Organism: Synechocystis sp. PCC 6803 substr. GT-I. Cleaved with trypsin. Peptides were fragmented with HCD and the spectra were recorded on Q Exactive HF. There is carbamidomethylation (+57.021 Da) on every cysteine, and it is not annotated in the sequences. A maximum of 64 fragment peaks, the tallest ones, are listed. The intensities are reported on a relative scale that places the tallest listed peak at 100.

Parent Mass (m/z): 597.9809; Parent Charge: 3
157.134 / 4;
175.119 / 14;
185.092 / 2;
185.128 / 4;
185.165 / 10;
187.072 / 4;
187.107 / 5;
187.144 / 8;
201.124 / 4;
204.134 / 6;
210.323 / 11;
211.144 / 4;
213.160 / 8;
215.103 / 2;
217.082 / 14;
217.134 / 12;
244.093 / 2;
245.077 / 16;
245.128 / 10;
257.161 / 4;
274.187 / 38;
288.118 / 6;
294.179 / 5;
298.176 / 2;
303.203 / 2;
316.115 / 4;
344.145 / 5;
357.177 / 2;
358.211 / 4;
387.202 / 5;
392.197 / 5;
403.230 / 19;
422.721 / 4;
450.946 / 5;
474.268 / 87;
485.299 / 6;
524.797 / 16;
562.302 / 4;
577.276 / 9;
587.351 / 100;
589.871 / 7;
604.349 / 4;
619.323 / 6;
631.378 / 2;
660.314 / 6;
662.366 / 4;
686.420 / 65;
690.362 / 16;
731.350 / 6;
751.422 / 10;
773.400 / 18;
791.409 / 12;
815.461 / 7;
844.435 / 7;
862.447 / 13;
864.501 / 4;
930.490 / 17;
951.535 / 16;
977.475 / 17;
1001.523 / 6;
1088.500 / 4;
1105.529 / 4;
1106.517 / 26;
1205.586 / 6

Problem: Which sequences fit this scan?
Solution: LPFFGGATAN[Deamidated]EVLAEVR
Confidence: 98%

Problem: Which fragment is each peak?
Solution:
- 175.119: y1 +R
- 274.187: y2 +V
- 403.230: y3 +E
- 474.268: y4 +A
- 587.351: y5 +L
- 294.179: y5^2+
- 686.420: y6 +V
- 815.461: y7 +E
- 930.490: y8 +N[Deamidated]
- 1001.523: y9 +A
- 211.144: b2 +LP
- 358.211: b3 +F
- 562.302: b5 +FG
- 619.323: b6 +G
- 690.362: b7 +A
- 791.409: b8 +T
- 862.447: b9 +A
- 977.475: b10 +N[Deamidated]
- 1106.517: b11 +E
- 1205.586: b12 +V
- 257.161: y2-17
- 773.400: b8-18
- 844.435: b9-18
- 1088.500: b11-18
- 662.366: a7
- 157.134: internal LA-28
- 185.128: internal LA
- 185.165: internal VL-28
- 187.072: internal AN[Deamidated]
- 213.160: internal VL
- 217.082: internal N[Deamidated]E-28
- 217.134: internal PF-28
- 245.077: internal N[Deamidated]E
- 245.128: internal PF
- 288.118: internal TAN[Deamidated]
- 316.115: internal AN[Deamidated]E
- 344.145: internal N[Deamidated]EV
- 392.197: internal PFF
- 577.276: internal PFFGGA